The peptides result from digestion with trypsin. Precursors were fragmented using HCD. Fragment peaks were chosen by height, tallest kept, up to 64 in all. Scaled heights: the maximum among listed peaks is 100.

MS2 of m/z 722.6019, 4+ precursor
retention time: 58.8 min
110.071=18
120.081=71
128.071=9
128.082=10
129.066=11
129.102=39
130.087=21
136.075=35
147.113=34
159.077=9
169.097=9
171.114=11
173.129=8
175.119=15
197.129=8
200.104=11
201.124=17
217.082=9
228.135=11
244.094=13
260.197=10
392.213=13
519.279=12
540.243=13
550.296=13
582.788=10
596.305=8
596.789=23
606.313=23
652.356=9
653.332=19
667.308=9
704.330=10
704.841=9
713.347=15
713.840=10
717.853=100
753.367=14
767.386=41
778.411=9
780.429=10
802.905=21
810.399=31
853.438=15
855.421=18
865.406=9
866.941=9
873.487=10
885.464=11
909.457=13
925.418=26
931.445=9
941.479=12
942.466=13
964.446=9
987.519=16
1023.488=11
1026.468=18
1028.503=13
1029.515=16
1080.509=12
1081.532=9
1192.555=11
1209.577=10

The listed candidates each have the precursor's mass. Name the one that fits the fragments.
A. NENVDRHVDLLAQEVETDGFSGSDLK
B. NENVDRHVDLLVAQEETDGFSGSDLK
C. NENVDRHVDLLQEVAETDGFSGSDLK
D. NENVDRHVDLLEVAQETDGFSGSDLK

D, namely NENVDRHVDLLEVAQETDGFSGSDLK.

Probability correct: 90%
Peaks accounted for:
immonium H: 110.071
immonium F: 120.081
y_1-H2O+: 129.102
y_1-NH3+: 130.087
y_1+: 147.113
internal-VA: 171.114
internal-AQ: 200.104
internal-TD: 217.082
b_2+: 244.094
y_2+: 260.197
y_5+: 519.279
b_9++: 540.243
b_10++: 596.789
y_6+: 606.313
b_11++: 653.332
b_12++: 717.853
y_7+: 753.367
b_13++: 767.386
b_14++: 802.905
y_8+: 810.399
b_7+: 865.406
b_15++: 866.941
y_9+: 925.418
b_16++: 931.445
b_8+: 964.446
y_10+: 1026.468
y_20++: 1080.509
b_10+: 1192.555
Likely interfering peptide: NLAHPVIQNFSYEVFQQK (3+), giving b_2+ 228.135, y_4+ 550.296, y_6+ 778.411, y_7+ 941.479, y_8+ 1028.503